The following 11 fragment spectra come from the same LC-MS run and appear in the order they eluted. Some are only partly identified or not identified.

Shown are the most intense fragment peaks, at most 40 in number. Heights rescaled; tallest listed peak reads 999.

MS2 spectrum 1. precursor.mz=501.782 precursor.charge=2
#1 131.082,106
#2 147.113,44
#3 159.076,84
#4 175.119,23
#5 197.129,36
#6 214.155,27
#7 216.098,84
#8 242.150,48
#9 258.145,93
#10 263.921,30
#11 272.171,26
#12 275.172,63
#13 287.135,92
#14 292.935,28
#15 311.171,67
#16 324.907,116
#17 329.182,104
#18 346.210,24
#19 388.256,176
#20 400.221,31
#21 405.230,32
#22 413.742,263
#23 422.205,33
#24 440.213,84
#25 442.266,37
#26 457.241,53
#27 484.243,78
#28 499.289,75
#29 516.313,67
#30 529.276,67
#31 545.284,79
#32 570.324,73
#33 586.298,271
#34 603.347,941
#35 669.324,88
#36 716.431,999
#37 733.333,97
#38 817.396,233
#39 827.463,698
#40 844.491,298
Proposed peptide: SAQLSQLQK
Est. probability: 99%
Fragment ions: 131.08 a2 | 147.11 y1 | 159.08 b2 | 214.16 int(QL-CO) | 216.10 int(SQ) | 242.15 int(QL) | 258.15 y2-NH3 | 275.17 y2 | 287.14 b3 | 311.17 int(QLS-H2O) | 329.18 int(QLS) | 388.26 y3 | 400.22 b4 | 413.74 y7-H2O 2+ | 442.27 int(LSQL) | 457.24 int(QLSQ) | 499.29 y4-NH3 | 516.31 y4 | 603.35 y5 | 716.43 y6 | 827.46 y7-NH3 | 844.49 y7

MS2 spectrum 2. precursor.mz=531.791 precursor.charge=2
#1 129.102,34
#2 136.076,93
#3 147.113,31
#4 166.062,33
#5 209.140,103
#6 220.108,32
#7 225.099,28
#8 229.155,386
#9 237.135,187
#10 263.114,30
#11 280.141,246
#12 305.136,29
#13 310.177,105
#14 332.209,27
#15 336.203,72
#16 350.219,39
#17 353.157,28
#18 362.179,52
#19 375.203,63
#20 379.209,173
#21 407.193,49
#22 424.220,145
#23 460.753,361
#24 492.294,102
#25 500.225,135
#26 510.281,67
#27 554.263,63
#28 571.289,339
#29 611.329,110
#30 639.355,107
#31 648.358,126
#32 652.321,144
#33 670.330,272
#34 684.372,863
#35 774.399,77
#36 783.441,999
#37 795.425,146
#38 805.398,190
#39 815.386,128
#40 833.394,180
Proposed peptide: (carb)-VHVIFNYK
Est. probability: 90%
Fragment ions: 129.10 y1-H2O | 136.08 immonium Y | 147.11 y1 | 209.14 int(HV-CO) | 237.14 int(HV) | 280.14 b2 | 310.18 y2 | 350.22 int(HVI) | 375.20 int(IFN) | 379.21 b3 | 407.19 y3-NH3 | 424.22 y3 | 460.75 y7 2+ | 492.29 b4 | 554.26 y4-NH3 | 571.29 y4 | 684.37 y5 | 783.44 y6

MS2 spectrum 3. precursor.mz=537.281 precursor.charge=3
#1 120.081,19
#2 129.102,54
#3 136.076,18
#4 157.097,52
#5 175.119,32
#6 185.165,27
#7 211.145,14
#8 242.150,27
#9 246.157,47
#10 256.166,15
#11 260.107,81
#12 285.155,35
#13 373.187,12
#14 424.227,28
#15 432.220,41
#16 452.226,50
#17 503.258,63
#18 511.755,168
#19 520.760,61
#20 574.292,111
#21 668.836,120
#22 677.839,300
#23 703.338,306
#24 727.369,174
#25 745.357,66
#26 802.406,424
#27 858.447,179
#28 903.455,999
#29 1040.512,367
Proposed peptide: (carb)-LVGSGLHTVEAAGEAR
Est. probability: 85%
Fragment ions: 129.10 a1 | 157.10 b1 | 175.12 y1 | 246.16 y2 | 256.17 b2 | 432.22 y4 | 452.23 y9 2+ | 503.26 y5 | 511.76 y10-H2O 2+ | 520.76 y10 2+ | 574.29 y6 | 668.84 y14-H2O 2+ | 677.84 y14 2+ | 703.34 y7 | 727.37 y15 2+ | 802.41 y8 | 903.46 y9 | 1040.51 y10

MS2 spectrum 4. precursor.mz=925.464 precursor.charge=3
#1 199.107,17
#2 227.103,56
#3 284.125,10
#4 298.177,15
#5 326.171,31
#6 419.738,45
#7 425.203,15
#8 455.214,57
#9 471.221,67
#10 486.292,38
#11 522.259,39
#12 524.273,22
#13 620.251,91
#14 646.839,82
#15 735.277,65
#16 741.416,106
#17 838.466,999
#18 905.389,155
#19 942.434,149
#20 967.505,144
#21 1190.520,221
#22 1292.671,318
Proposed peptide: MLQTLNEEPVTPEPEVEPPSAPELK
Est. probability: 60%
Fragment ions: 199.11 int(TP) | 227.10 int(EP) | 298.18 int(PVT) | 326.17 int(EPV) | 419.74 y8 2+ | 425.20 int(TPEP) | 455.21 int(EEPV) | 486.29 y4 | 524.27 int(PVTPE) | 646.84 y12 2+ | 741.42 y7 | 838.47 y8 | 967.51 y9 | 1292.67 y12

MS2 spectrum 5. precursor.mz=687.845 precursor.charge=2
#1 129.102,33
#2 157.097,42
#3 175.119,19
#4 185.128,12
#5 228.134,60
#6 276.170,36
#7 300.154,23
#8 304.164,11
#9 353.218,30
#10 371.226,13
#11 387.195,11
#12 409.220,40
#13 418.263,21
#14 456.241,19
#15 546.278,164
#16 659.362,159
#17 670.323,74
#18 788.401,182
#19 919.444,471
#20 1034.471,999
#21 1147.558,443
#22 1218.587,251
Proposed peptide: (carb)-LALDMEIHAYR
Est. probability: 85%
Fragment ions: 129.10 a1 | 157.10 b1 | 175.12 y1 | 185.13 int(AL) | 228.13 b2 | 300.15 int(ALD) | 409.22 y3 | 456.24 b4 | 546.28 y4 | 659.36 y5 | 788.40 y6 | 919.44 y7 | 1034.47 y8 | 1147.56 y9 | 1218.59 y10

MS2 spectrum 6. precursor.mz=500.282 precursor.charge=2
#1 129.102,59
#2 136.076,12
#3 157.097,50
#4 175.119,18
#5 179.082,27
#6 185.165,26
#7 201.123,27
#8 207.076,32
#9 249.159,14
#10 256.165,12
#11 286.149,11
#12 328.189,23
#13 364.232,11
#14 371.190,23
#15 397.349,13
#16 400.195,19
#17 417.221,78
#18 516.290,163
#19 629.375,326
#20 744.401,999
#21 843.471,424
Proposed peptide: (carb)-LVDLVNQR
Est. probability: 85%
Fragment ions: 129.10 a1 | 157.10 b1 | 175.12 y1 | 256.17 b2 | 286.15 y2-NH3 | 328.19 int(VDL) | 371.19 b3 | 400.20 y3-NH3 | 417.22 y3 | 516.29 y4 | 629.38 y5 | 744.40 y6 | 843.47 y7

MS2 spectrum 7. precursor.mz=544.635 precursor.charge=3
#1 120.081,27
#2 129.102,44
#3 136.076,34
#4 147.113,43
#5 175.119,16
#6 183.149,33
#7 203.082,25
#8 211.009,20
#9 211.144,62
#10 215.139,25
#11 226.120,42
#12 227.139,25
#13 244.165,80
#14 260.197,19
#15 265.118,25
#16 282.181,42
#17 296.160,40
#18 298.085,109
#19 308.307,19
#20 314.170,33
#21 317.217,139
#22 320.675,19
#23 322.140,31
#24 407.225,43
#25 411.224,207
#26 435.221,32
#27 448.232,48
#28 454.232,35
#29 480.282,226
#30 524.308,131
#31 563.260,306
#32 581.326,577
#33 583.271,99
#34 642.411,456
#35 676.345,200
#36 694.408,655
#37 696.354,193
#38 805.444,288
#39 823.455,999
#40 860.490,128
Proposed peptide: PLAEIDGIELTYGIK
Est. probability: 99%
Fragment ions: 129.10 y1-H2O | 136.08 immonium Y | 147.11 y1 | 183.15 a2 | 211.14 b2 | 215.14 int(LT) | 260.20 y2 | 265.12 int(TY) | 282.18 b3 | 296.16 int(LAE-H2O) | 314.17 int(LAE) | 317.22 y3 | 322.14 int(TYG) | 411.22 b4 | 435.22 int(LTYG) | 480.28 y4 | 524.31 b5 | 581.33 y5 | 694.41 y6 | 696.35 b7 | 805.44 y7-H2O | 823.46 y7

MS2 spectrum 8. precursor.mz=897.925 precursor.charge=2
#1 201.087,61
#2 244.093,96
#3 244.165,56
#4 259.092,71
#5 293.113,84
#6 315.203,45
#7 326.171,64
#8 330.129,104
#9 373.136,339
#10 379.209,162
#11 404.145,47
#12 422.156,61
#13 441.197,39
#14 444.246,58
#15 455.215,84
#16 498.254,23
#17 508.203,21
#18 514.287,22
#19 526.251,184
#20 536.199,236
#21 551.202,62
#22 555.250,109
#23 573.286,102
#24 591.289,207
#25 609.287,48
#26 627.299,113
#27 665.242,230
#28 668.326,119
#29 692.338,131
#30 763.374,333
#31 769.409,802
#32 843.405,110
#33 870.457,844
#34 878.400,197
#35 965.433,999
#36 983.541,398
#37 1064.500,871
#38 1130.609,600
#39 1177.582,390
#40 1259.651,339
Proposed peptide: (carb)-AEEYEFLTPVEEAPK
Est. probability: 85%
Fragment ions: 201.09 int(EA) | 244.09 b2 | 244.17 y2 | 259.09 int(EE) | 293.11 int(EY) | 315.20 y3 | 326.17 int(PVE) | 330.13 int(EEA) | 373.14 b3 | 404.15 int(EEY-H2O) | 422.16 int(EEY) | 444.25 y4 | 455.22 int(PVEE) | 508.20 a4 | 526.25 int(PVEEA) | 536.20 b4 | 551.20 int(EEYE) | 573.29 y5 | 665.24 b5 | 769.41 y7 | 870.46 y8 | 983.54 y9 | 1130.61 y10 | 1259.65 y11

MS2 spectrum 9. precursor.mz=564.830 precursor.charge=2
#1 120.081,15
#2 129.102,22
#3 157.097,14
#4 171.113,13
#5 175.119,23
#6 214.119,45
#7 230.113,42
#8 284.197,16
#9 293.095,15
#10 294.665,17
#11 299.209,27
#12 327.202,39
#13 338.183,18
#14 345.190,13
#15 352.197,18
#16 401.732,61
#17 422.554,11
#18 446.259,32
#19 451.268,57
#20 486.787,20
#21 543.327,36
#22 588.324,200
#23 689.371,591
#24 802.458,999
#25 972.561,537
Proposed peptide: (carb)-LGILTHLYR
Est. probability: 85%
Fragment ions: 129.10 a1 | 157.10 b1 | 171.11 int(GI) | 175.12 y1 | 214.12 b2 | 284.20 int(GIL) | 294.67 y4 2+ | 299.21 a3 | 327.20 b3 | 338.18 y2 | 345.19 y5 2+ | 352.20 int(LTH) | 401.73 y6 2+ | 451.27 y3 | 486.79 y8 2+ | 588.32 y4 | 689.37 y5 | 802.46 y6 | 972.56 y8

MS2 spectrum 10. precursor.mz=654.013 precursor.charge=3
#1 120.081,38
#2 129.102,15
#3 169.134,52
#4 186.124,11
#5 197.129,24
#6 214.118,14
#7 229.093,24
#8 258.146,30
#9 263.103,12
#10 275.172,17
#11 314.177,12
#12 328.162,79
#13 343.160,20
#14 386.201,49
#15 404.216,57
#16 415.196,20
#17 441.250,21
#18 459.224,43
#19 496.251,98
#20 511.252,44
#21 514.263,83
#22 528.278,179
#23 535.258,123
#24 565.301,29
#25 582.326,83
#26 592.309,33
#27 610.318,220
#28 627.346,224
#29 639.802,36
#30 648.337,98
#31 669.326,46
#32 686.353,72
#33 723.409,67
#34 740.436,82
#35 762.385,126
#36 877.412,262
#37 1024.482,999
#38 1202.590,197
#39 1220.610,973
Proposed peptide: ISVNNVLPVFDNLMQ(deam)QK
Est. probability: 95%
Competing matches: ISVNNVLPVFDNLMQQ(deam)K, 5%
Fragment ions for the first candidate: 120.08 immonium F | 129.10 y1-H2O | 169.13 int(PV-CO) | 186.12 int(VN-CO) | 197.13 int(PV) | 214.12 int(VN) | 229.09 int(NN) | 258.15 y2-NH3 | 263.10 int(FD) | 275.17 y2 | 328.16 int(VNN) | 343.16 int(DNL) | 404.22 y3 | 415.20 int(SVNN) | 441.25 int(NNVL) | 459.22 int(PVFD) | 511.25 b5-NH3 | 528.28 b5 | 535.26 y4 | 610.32 b6-NH3 | 627.35 b6 | 648.34 y5 | 686.35 int(PVFDNL) | 723.41 b7-NH3 | 740.44 b7 | 762.39 y6 | 877.41 y7 | 1024.48 y8 | 1202.59 y10-H2O | 1220.61 y10

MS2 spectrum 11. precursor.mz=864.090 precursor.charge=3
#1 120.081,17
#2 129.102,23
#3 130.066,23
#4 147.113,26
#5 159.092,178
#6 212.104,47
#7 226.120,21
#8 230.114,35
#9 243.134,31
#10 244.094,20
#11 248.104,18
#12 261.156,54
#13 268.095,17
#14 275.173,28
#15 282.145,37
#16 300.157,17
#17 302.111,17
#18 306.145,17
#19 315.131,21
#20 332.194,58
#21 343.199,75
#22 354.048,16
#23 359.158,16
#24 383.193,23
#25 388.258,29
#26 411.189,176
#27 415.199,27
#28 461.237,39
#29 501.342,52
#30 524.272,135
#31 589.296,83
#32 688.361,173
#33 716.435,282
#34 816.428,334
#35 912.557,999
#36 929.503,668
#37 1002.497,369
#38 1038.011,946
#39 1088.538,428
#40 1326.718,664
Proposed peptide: LN(deam)WTAADQAYEHFIIQVQEANK
Est. probability: 90%
Fragment ions: 120.08 immonium F | 129.10 y1-H2O | 147.11 y1 | 159.09 immonium W | 244.09 int(DQ) | 261.16 y2 | 315.13 int(ADQ) | 332.19 y3 | 359.16 int(TAAD) | 415.20 b3 | 461.24 y4 | 589.30 y5 | 688.36 y6 | 816.43 y7 | 929.50 y8 | 1002.50 y17 2+ | 1038.01 y18 2+ | 1088.54 y19 2+ | 1326.72 y11

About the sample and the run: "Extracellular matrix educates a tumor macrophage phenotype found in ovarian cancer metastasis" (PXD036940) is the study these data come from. The sample is from Homo sapiens. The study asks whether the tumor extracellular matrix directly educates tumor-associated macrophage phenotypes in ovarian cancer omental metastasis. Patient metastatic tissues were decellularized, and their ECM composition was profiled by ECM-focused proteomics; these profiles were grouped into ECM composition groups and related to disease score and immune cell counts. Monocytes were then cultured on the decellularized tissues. Conditions of this sample: clinical group: ovarian cancer metastasis; extract: ECM enrichment, urea solubilization, trypsin digest. The digest was prepared with trypsin. Mass spectrometer: Q Exactive.